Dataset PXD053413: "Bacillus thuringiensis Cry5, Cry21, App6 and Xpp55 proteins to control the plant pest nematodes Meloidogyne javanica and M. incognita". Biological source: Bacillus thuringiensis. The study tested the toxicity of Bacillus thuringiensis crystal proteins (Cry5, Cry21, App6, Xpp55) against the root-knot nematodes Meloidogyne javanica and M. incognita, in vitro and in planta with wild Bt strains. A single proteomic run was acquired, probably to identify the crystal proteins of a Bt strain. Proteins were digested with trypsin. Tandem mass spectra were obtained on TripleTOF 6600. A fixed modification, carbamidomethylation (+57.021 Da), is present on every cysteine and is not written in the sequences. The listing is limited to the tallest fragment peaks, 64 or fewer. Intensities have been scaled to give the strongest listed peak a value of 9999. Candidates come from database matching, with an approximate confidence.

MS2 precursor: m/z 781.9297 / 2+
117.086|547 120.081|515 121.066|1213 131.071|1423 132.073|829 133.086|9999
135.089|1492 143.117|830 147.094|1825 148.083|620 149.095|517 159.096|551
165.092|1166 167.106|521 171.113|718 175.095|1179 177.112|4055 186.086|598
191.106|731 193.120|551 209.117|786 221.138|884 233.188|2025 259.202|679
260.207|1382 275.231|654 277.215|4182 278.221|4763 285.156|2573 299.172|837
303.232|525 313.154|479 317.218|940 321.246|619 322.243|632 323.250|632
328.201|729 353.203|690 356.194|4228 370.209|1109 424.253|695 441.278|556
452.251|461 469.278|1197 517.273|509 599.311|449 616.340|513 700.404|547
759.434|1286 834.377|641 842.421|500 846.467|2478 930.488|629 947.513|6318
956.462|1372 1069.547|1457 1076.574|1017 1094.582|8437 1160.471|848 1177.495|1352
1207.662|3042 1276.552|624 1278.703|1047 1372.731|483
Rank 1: AVNALFTSSNQIGLK - favoured, 65%; or AVNALFTSSNQLGLK - outside chance, 35%
Matched peaks (best match): imm. F (120.08), a2 (143.12), b2 (171.11), b3 (285.16), NAL internal (299.17), y3 (317.22), b4 (356.19), b5-NH3 (452.25), b5 (469.28), b6 (616.34), y7 (759.43), y8 (846.47), y9-NH3 (930.49), y9 (947.51), y10-H2O (1076.57), y10 (1094.58), y11 (1207.66), y12 (1278.70)